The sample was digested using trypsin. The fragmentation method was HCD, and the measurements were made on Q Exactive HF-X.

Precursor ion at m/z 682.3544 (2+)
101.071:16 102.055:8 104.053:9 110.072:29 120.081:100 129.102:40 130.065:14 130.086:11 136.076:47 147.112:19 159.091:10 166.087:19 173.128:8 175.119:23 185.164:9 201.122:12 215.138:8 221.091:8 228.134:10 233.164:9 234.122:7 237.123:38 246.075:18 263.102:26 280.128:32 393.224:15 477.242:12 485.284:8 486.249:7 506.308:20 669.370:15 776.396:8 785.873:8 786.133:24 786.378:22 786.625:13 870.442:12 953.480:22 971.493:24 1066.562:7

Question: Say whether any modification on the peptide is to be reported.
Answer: Modifications to report: none.

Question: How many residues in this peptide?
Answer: Its length is 12 residues.

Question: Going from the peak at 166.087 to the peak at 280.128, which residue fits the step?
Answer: The residue matching the gap of 114.041 is asparagine (N), residue mass 114.043.

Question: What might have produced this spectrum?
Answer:
#1 AALHLYSNTLNF (prob. 0.99)

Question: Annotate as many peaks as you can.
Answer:
166.09  y1
280.13  y2
393.22  b4
506.31  b5
669.37  b6
870.44  b8
971.49  b9
486.25  b9(2+)
263.10  y2-17
953.48  b9-18
1066.56  b10-18
215.14  internal TL
228.13  internal LN
110.07  imm(H)
120.08  imm(F)
136.08  imm(Y)

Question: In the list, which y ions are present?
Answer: y1 and y2.

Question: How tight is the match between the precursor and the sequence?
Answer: The calculated m/z comes out at 682.3539, for an error of +0.8 ppm.

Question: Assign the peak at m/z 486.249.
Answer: At m/z 486.249: b9(2+), corresponding to the first 9 residues (AALHLYSNT), charge 2+.